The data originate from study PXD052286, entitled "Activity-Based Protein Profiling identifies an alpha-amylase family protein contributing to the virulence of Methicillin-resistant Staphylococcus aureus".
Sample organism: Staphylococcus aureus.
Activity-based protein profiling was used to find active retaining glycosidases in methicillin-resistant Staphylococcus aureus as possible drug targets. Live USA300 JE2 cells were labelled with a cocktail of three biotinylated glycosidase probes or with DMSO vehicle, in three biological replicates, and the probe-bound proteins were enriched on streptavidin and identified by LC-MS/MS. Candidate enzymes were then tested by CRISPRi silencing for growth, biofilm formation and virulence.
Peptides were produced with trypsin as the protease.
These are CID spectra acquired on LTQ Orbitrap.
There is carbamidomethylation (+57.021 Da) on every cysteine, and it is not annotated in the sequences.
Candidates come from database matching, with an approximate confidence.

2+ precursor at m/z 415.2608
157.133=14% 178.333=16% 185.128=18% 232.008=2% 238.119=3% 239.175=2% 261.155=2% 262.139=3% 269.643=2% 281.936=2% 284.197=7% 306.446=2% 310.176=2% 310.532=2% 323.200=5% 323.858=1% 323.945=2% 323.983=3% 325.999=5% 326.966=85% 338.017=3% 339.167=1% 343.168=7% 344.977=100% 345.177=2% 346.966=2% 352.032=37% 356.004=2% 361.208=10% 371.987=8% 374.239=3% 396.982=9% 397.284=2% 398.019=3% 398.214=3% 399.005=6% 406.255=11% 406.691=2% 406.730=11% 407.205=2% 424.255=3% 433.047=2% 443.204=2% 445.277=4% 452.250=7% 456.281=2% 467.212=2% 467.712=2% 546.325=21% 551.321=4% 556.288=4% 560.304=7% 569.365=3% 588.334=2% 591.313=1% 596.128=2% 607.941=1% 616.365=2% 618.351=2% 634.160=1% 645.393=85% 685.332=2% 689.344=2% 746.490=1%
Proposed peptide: AIVTAIGGK
Posterior probability: 99%
Lower-ranked matches: none close
Precursor mass error: +0.2 ppm
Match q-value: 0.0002
Peak labels:
157.133=14%(a2) 178.333=16%(?) 185.128=18%(b2) 232.008=2%(?) 238.119=3%(?) 239.175=2%(?) 261.155=2%(y3) 262.139=3%(?) 269.643=2%(?) 281.936=2%(?) 284.197=7%(b3) 306.446=2%(?) 310.176=2%(?) 310.532=2%(?) 323.200=5%(y7^2) 323.858=1%(?) 323.945=2%(?) 323.983=3%(?) 325.999=5%(?) 326.966=85%(?) 338.017=3%(?) 339.167=1%(?) 343.168=7%(?) 344.977=100%(?) 345.177=2%(?) 346.966=2%(?) 352.032=37%(?) 356.004=2%(?) 361.208=10%(?) 371.987=8%(?) 374.239=3%(y4) 396.982=9%(?) 397.284=2%(?) 398.019=3%(?) 398.214=3%(?) 399.005=6%(?) 406.255=11%(parent-H2O^2) 406.691=2%(?) 406.730=11%(?) 407.205=2%(?) 424.255=3%(?) 433.047=2%(?) 443.204=2%(?) 445.277=4%(y5) 452.250=7%(?) 456.281=2%(b5) 467.212=2%(?) 467.712=2%(?) 546.325=21%(y6) 551.321=4%(?) 556.288=4%(?) 560.304=7%(?) 569.365=3%(b6) 588.334=2%(?) 591.313=1%(?) 596.128=2%(?) 607.941=1%(?) 616.365=2%(?) 618.351=2%(?) 634.160=1%(?) 645.393=85%(y7) 685.332=2%(?) 689.344=2%(?) 746.490=1%(?)